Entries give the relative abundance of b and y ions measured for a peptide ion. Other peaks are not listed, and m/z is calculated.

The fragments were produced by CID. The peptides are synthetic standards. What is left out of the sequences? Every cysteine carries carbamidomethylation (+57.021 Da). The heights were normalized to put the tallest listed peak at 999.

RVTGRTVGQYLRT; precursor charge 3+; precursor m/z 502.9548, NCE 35
195.129 (1) <y3²⁺>, 207.627 (1) <b4²⁺>,
256.177 (5) <b2>, 276.167 (6) <y2>,
285.677 (35) <b5²⁺>, 336.201 (11) <b6²⁺>,
340.690 (1) <y5²⁺>, 357.224 (4) <b3>,
369.201 (1) <y6²⁺>, 385.735 (7) <b7²⁺>,
389.251 (12) <y3>, 414.246 (19) <b4>,
418.735 (1) <y7²⁺>, 469.259 (999) <y8²⁺>,
478.275 (61) <b9²⁺>, 547.309 (7) <y9²⁺>,
552.314 (38) <y4>, 559.807 (55) <b10²⁺>,
570.347 (1) <b5>, 575.820 (20) <y10²⁺>,
616.349 (62) <b11²⁺>, 626.344 (57) <y11²⁺>,
675.878 (53) <y12²⁺>, 680.373 (20) <y5>,
694.399 (5) <b12²⁺>, 737.394 (54) <y6>,
770.463 (1) <b7>, 827.485 (1) <b8>,
836.462 (20) <y7>, 937.510 (15) <y8>,
955.543 (1) <b9>, 1093.611 (1) <y9>,
1118.607 (1) <b10>

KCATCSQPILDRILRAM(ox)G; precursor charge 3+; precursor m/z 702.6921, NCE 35
223.075 (3) <y2>, 231.112 (1) <b4²⁺>,
282.152 (2) <y5²⁺>, 289.133 (21) <b2>,
294.112 (8) <y3>, 311.128 (4) <b5²⁺>,
354.644 (4) <b6²⁺>, 360.170 (9) <b3>,
416.745 (82) <y7²⁺>, 450.213 (10) <y4>,
461.218 (9) <b4>, 467.199 (11) <b8²⁺>,
474.258 (10) <y8²⁺>, 523.742 (9) <b9²⁺>,
530.800 (26) <y9²⁺>, 563.297 (16) <y5>,
580.284 (11) <b10²⁺>, 587.342 (15) <y10²⁺>,
621.248 (46) <b5>, 635.869 (91) <y11²⁺>,
637.797 (14) <b11²⁺>, 676.381 (211) <y6>,
708.280 (8) <b6>, 743.414 (95) <y13²⁺>,
772.390 (12) <b13²⁺>, 823.429 (146) <y14²⁺>,
828.932 (16) <b14²⁺>, 832.482 (38) <y7>,
836.339 (27) <b7>, 873.953 (289) <y15²⁺>,
909.472 (531) <y16²⁺>, 942.501 (11) <b16²⁺>,
947.509 (6) <y8>, 989.487 (999) <y17²⁺>,
1046.476 (7) <b9>, 1060.593 (2) <y9>,
1159.560 (3) <b10>, 1173.677 (2) <y10>,
1270.730 (1) <y11>, 1274.587 (31) <b11>,
1398.789 (1) <y12>, 1656.856 (1) <b14>

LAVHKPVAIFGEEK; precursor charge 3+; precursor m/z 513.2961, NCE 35
147.113 (5) <y1>, 185.128 (137) <b2>,
203.103 (2) <y3²⁺>, 211.132 (13) <b4²⁺>,
231.613 (3) <y4²⁺>, 275.179 (2) <b5²⁺>,
276.155 (173) <y2>, 284.197 (31) <b3>,
305.148 (83) <y5²⁺>, 323.705 (10) <b6²⁺>,
361.690 (85) <y6²⁺>, 373.240 (199) <b7²⁺>,
397.208 (13) <y7²⁺>, 405.198 (16) <y3>,
408.758 (316) <b8²⁺>, 421.256 (84) <b4>,
446.742 (152) <y8²⁺>, 462.219 (408) <y4>,
465.300 (705) <b9²⁺>, 495.269 (192) <y9²⁺>,
538.834 (220) <b10²⁺>, 549.351 (71) <b5>,
559.316 (248) <y10²⁺>, 567.345 (29) <b11²⁺>,
609.288 (887) <y5>, 627.846 (780) <y11²⁺>,
631.866 (596) <b12²⁺>, 646.404 (38) <b6>,
677.380 (999) <y12²⁺>, 696.388 (201) <b13²⁺>,
712.898 (335) <y13²⁺>, 722.372 (268) <y6>,
745.472 (156) <b7>, 793.409 (218) <y7>,
816.509 (152) <b8>, 892.477 (27) <y8>,
929.593 (65) <b9>, 989.530 (208) <y9>,
1076.661 (2) <b10>, 1117.625 (29) <y10>,
1133.683 (2) <b11>

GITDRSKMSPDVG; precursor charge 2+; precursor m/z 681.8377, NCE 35
272.160 (11) <b3>, 290.135 (23) <y3>,
367.181 (14) <y7²⁺>, 387.187 (251) <y4>,
445.232 (37) <b8²⁺>, 474.219 (151) <y5>,
488.748 (248) <y9²⁺>, 537.274 (65) <b10²⁺>,
543.289 (82) <b5>, 546.261 (40) <y10²⁺>,
594.788 (878) <b11²⁺>, 596.785 (154) <y11²⁺>,
605.260 (63) <y6>, 630.321 (389) <b6>,
644.322 (999) <b12²⁺>, 653.327 (103) <y12²⁺>,
733.355 (22) <y7>, 758.416 (248) <b7>,
820.387 (40) <y8>, 889.456 (413) <b8>,
976.488 (412) <y9>, 1091.515 (30) <y10>,
1188.568 (6) <b11>, 1192.563 (37) <y11>

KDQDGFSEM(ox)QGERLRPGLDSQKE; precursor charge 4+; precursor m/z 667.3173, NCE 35
202.611 (1) <y3²⁺>, 244.111 (62) <b4²⁺>,
244.129 (62) <b2>, 246.127 (3) <y4²⁺>,
276.155 (76) <y2>, 343.849 (16) <y9³⁺>,
346.156 (10) <b6²⁺>, 360.182 (2) <y6²⁺>,
372.188 (23) <b3>, 389.672 (13) <b7²⁺>,
404.214 (9) <y3>, 433.577 (84) <y11³⁺>,
437.219 (21) <y8²⁺>, 454.193 (13) <b8²⁺>,
476.592 (6) <y12³⁺>, 487.215 (237) <b4>,
491.246 (157) <y4>, 495.599 (10) <y13³⁺>,
515.270 (15) <y9²⁺>, 527.711 (27) <b9²⁺>,
538.285 (30) <y14³⁺>, 544.236 (31) <b5>,
546.579 (20) <b14³⁺>, 587.297 (165) <y15³⁺>,
591.740 (49) <b10²⁺>, 598.613 (57) <b15³⁺>,
606.273 (93) <y5>, 620.251 (7) <b11²⁺>,
630.311 (70) <y16³⁺>, 630.964 (164) <b16³⁺>,
659.322 (213) <y17³⁺>, 684.772 (31) <b12²⁺>,
687.665 (31) <b18³⁺>, 691.305 (46) <b6>,
708.344 (60) <y18³⁺>, 714.384 (24) <y12²⁺>,
719.357 (48) <y6>, 726.008 (699) <b19³⁺>,
727.352 (682) <y19³⁺>, 742.894 (22) <y13²⁺>,
755.018 (256) <b20³⁺>, 762.823 (38) <b13²⁺>,
765.694 (198) <y20³⁺>, 776.378 (317) <y7>,
778.337 (85) <b7>, 797.705 (999) <b21³⁺>,
806.924 (39) <y14²⁺>, 808.380 (302) <y21³⁺>,
819.365 (383) <b14²⁺>, 840.403 (740) <b22³⁺>,
846.722 (931) <y22³⁺>, 873.431 (69) <y8>,
880.441 (31) <y15²⁺>, 897.415 (33) <b15²⁺>,
907.379 (98) <b8>, 944.963 (57) <y16²⁺>,
974.453 (5) <b17²⁺>, 988.479 (62) <y17²⁺>,
1029.532 (10) <y9>, 1030.995 (5) <b18²⁺>,
1054.415 (4) <b9>, 1062.013 (16) <y18²⁺>,
1088.508 (54) <b19²⁺>, 1090.524 (46) <y19²⁺>,
1132.024 (62) <b20²⁺>, 1142.616 (2) <y10>,
1148.037 (32) <y20²⁺>, 1182.473 (2) <b10>,
1196.053 (51) <b21²⁺>, 1239.495 (4) <b11>,
1298.718 (1) <y11>, 1368.537 (7) <b12>

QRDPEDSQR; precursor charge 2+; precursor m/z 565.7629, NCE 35
175.119 (175) <y1>, 249.127 (57) <b4²⁺>,
253.122 (14) <y4²⁺>, 285.167 (82) <b2>,
303.178 (106) <y2>, 317.643 (27) <y5²⁺>,
366.170 (48) <y6²⁺>, 371.162 (14) <b6²⁺>,
390.210 (999) <y3>, 400.194 (708) <b3>,
414.678 (67) <b7²⁺>, 501.734 (482) <y8²⁺>,
505.237 (183) <y4>, 626.289 (100) <b5>,
731.332 (872) <y6>, 741.316 (833) <b6>,
828.348 (98) <b7>, 846.359 (145) <y7>,
956.407 (303) <b8>, 1002.460 (92) <y8>

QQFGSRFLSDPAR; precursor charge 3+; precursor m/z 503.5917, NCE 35
172.108 (17) <y3²⁺>, 175.119 (28) <y1>,
246.156 (8) <y2>, 257.124 (41) <b2>,
273.138 (46) <y5²⁺>, 329.680 (39) <y6²⁺>,
343.209 (674) <y3>, 352.677 (13) <b6²⁺>,
403.214 (26) <y7²⁺>, 404.193 (88) <b3>,
458.236 (168) <y4>, 461.214 (26) <b4>,
481.264 (311) <y8²⁺>, 482.754 (111) <b8²⁺>,
524.780 (181) <y9²⁺>, 526.270 (51) <b9²⁺>,
545.268 (692) <y5>, 548.246 (11) <b5>,
553.291 (417) <y10²⁺>, 583.783 (120) <b10²⁺>,
626.825 (999) <y11²⁺>, 632.309 (56) <b11²⁺>,
658.352 (98) <y6>, 704.347 (5) <b6>,
805.420 (44) <y7>, 851.416 (2) <b7>,
961.521 (1) <y8>, 1166.559 (1) <b10>